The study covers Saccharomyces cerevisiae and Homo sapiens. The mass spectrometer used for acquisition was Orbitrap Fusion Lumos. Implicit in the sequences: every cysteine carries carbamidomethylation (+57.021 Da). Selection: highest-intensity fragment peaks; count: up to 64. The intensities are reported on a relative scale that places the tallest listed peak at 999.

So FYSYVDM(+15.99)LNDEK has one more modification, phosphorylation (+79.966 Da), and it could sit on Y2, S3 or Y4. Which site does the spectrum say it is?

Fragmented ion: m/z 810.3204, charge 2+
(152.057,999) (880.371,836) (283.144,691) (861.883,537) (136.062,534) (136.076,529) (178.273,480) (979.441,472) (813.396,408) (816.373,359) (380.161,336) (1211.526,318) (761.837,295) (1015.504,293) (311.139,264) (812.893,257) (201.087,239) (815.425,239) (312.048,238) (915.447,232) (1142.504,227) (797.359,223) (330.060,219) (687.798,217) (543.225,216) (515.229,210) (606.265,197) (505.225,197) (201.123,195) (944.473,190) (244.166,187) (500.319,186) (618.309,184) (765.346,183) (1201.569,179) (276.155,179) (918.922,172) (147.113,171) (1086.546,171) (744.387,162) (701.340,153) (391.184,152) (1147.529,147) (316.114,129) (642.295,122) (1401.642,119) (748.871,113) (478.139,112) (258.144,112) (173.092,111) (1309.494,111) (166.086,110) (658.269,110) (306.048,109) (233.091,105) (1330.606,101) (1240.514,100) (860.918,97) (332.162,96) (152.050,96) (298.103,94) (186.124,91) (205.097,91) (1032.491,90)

Modification site S3, peptide FYS(+79.97)YVDM(+15.99)LNDEK. b2 at 311.139 and y10 at 1309.494 can be matched with the modification on S3, but not with it on Y2. Checked against b3 at 478.139 and y9 at 1142.504: S3 fits, no fit for Y4.

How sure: almost certain
Fragment annotation:
136.08	imm Y
147.11	y1
258.14	y2-H2O
276.16	y2
283.14	a2
311.14	b2
380.16	b3-H3PO4
391.18	y3
478.14	b3
505.23	y4
543.23	b4-H3PO4
606.27	y10-H3PO4^2
618.31	y5
642.30	b5-H3PO4
687.80	y11-H3PO4^2
701.34	y6-CH4SO
765.35	y6
816.37	y7-CH4SO
880.37	y7
915.45	y8-CH4SO
979.44	y8
1142.50	y9
1211.53	y10-H3PO4
1309.49	y10